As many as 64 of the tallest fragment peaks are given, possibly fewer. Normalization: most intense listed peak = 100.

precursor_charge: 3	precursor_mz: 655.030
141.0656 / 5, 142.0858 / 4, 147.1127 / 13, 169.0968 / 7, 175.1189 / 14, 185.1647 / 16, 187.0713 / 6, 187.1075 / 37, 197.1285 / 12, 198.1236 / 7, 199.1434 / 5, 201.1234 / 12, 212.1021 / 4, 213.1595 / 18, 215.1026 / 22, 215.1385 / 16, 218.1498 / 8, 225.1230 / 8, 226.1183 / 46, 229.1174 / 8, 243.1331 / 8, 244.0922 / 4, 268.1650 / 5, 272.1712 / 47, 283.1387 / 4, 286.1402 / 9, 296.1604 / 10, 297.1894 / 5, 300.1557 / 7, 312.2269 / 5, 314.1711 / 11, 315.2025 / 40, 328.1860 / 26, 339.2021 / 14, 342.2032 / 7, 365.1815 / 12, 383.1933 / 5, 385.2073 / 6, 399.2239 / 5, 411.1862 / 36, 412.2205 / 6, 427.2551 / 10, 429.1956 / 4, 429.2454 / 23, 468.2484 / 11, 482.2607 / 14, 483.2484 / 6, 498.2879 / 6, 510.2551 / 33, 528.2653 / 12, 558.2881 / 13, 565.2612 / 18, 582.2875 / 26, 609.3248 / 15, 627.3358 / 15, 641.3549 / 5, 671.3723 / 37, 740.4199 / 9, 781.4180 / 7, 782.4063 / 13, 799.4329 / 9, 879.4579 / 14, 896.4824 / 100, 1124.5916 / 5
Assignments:
  147.11 y1 +K
  218.15 y2 +A
  315.20 y3 +P
  429.25 y4 +N
  558.29 y5 +E
  671.37 y6 +L
  799.43 y7 +Q
  896.48 y8 +P
  1124.59 y10 +DI
  243.13 b2 +EL
  314.17 b3 +A
  429.20 b4 +D
  528.27 b5 +V
  627.34 b6 +V
  740.42 b7 +L
  201.12 y2-NH3
  297.19 y3-H2O
  412.22 y4-NH3
  781.42 y7-H2O
  782.41 y7-NH3
  879.46 y8-NH3
  225.12 b2-H2O
  296.16 b3-H2O
  411.19 b4-H2O
  510.26 b5-H2O
  609.32 b6-H2O
  215.14 a2
  169.10 int. PA
  185.16 int. VL-CO
  187.07 int. AD
  187.11 int. DV-CO
  198.12 int. PQ-CO
  199.14 int. VV
  212.10 int. NP
  213.16 int. VL
  215.10 int. DV
  226.12 int. PQ
  229.12 int. DI
  244.09 int. EN
  283.14 int. NPA
  286.14 int. ADV
  300.16 int. LAD
  312.23 int. VVL
  328.19 int. LVD
  339.20 int. IPQ
  385.21 int. ADVV
  399.22 int. LADV
  427.26 int. DVVL
  468.25 int. PQLE
  582.29 int. PQLEN
Peptide: ELADVVLVDIPQLENPAK
Conf.: almost certain, 99%
Alternatives: none close
Modifications: none; Bonds covered: 15 of 17; Protein match: Malate dehydrogenase (mdh, A0A0B6AL51); Protein positions: 28-45; Species: Priestia megaterium; Stretches of unproven order: E1-L2, D9-I10

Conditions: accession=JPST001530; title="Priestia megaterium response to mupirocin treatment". The biological source of the sample is Priestia megaterium NBRC 15308 = ATCC 14581. Sample conditions: strain: NBRC 15308 (ATCC 14581). Peptides were produced with trypsin as the protease. Spectrometer: Q Exactive.